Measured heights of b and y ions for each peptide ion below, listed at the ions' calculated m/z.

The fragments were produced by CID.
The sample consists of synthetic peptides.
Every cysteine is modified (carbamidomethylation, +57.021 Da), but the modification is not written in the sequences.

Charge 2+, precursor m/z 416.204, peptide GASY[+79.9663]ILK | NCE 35
    (129.0659 14) b(2)
    (147.1128 10) y(1)
    (216.0979 16) b(3)
    (260.1969 8) y(2)
    (352.1750 35) y(5)^2
    (373.2809 7) y(3)
    (387.6935 11) y(6)^2
    (459.1275 2) b(4)
    (572.2116 7) b(5)
    (616.3106 25) y(4)
    (685.2957 26) b(6)
    (703.3426 100) y(5)

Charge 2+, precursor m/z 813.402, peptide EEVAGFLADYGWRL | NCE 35
    (259.0925 3) b(2)
    (288.2030 13) y(2)
    (358.1609 7) b(3)
    (429.1980 6) b(4)
    (440.7192 3) y(7)^2
    (474.2823 15) y(3)
    (486.2195 8) b(5)
    (497.2613 1) y(8)^2
    (531.3038 50) y(4)
    (570.7955 2) y(9)^2
    (599.3062 5) y(10)^2
    (633.2878 20) b(6)
    (634.8248 9) y(11)^2
    (684.3589 18) y(12)^2
    (694.3671 88) y(5)
    (746.3719 36) b(7)
    (747.8542 100) b(13)^2
    (748.8802 64) y(13)^2
    (817.4091 2) b(8)
    (880.4312 99) y(7)
    (932.4360 21) b(9)
    (993.5153 96) y(8)
    (1095.4993 22) b(10)
    (1140.5836 23) y(9)
    (1152.5208 11) b(11)
    (1197.6051 48) y(10)
    (1268.6422 34) y(11)
    (1338.6001 14) b(12)
    (1367.7107 7) y(12)

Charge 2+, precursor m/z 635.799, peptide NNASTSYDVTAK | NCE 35
    (218.1499 2) y(2)
    (229.0931 25) b(2)
    (300.1302 41) b(3)
    (319.1976 13) y(3)
    (387.1623 11) b(4)
    (418.2660 6) y(4)
    (488.2100 2) b(5)
    (521.7562 2) y(10)^2
    (533.2930 12) y(5)
    (575.2420 4) b(6)
    (578.7776 4) y(11)^2
    (696.3563 24) y(6)
    (738.3053 1) b(7)
    (783.3883 39) y(7)
    (853.3323 4) b(8)
    (884.4360 48) y(8)
    (952.4007 5) b(9)
    (971.4680 100) y(9)
    (1042.5051 44) y(10)
    (1053.4484 3) b(10)
    (1124.4855 1) b(11)

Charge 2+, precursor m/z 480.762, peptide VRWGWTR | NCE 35
    (175.1190 21) y(1)
    (256.1768 19) b(2)
    (260.1373 2) y(4)^2
    (276.1666 5) y(2)
    (343.1821 2) b(5)^2
    (393.7059 4) b(6)^2
    (431.2275 7) y(6)^2
    (442.2561 6) b(3)
    (462.2459 12) y(3)
    (499.2776 6) b(4)
    (519.2674 23) y(4)
    (685.3569 25) b(5)
    (705.3467 100) y(5)
    (786.4045 30) b(6)

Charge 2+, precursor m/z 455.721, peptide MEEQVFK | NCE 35
    (147.1128 5) y(1)
    (261.0904 37) b(2)
    (294.1812 21) y(2)
    (390.1329 8) b(3)
    (393.2496 6) y(3)
    (518.1915 3) b(4)
    (521.3082 10) y(4)
    (617.2599 11) b(5)
    (650.3508 100) y(5)
    (764.3284 8) b(6)
    (779.3934 56) y(6)